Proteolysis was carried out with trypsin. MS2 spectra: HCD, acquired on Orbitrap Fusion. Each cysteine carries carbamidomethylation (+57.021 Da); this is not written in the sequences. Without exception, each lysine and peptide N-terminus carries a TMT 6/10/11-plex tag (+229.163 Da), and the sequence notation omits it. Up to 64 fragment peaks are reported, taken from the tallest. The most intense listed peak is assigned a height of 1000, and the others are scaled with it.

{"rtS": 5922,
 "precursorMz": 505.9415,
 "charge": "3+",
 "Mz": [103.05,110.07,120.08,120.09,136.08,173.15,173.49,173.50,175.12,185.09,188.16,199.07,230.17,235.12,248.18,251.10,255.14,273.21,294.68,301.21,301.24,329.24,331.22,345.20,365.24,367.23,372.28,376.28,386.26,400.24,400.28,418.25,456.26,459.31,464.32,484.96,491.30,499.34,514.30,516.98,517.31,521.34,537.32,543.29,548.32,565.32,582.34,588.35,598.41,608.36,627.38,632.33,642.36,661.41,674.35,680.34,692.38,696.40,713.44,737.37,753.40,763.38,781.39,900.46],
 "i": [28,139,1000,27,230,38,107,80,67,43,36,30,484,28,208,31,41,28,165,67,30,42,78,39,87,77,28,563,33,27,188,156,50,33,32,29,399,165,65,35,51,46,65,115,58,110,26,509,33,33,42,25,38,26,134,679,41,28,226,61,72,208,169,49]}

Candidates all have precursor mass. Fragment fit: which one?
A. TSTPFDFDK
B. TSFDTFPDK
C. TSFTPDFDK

The answer is TSFDTFPDK, option B.

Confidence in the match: almost certain
Ion assignments:
120.08 → imm(F)
230.17 → intact tag
294.68 → y_3²⁺
331.22 → b_1
376.28 → y_1
400.24 → b_2-H2O
418.25 → b_2
491.30 → y_2
537.32 → a_3
565.32 → b_3
588.35 → y_3
680.34 → b_4
753.40 → a_5
763.38 → b_5-H2O
781.39 → b_5